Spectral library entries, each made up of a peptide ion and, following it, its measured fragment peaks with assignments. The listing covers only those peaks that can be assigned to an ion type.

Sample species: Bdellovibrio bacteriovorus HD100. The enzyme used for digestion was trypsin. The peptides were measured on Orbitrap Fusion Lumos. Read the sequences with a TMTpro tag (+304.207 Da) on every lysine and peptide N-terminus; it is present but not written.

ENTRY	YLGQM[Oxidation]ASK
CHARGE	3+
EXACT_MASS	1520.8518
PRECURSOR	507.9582
219.079,6 "M[Oxidation]A internal";269.680,4 "y2++";299.171,4 "LGQ internal";305.215,23 "cleaved tag";440.283,19 "a1"
451.320,60 "y1";468.277,96 "b1";538.352,100 "y2";581.361,71 "b2";591.381,9 "y3-H2O"
609.389,60 "y3";638.383,72 "b3";738.447,16 "a4";766.441,77 "b4"
//
Posterior probability: 99%

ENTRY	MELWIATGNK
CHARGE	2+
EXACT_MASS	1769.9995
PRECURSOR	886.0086
305.214,37 "cleaved tag";408.261,25 "a1";436.256,36 "b1";451.321,35 "y1";565.295,62 "b2"
565.363,19 "y2";622.382,43 "y3";650.387,26 "a3";678.380,58 "b3";723.432,49 "y4"
794.466,74 "y5";836.459,28 "a4";864.459,100 "b4";907.548,34 "y6";977.546,77 "b5"
1048.577,35 "b6";1093.626,19 "y7";1188.639,21 "b8-H2O";1206.709,19 "y8"
//
Posterior probability: 99%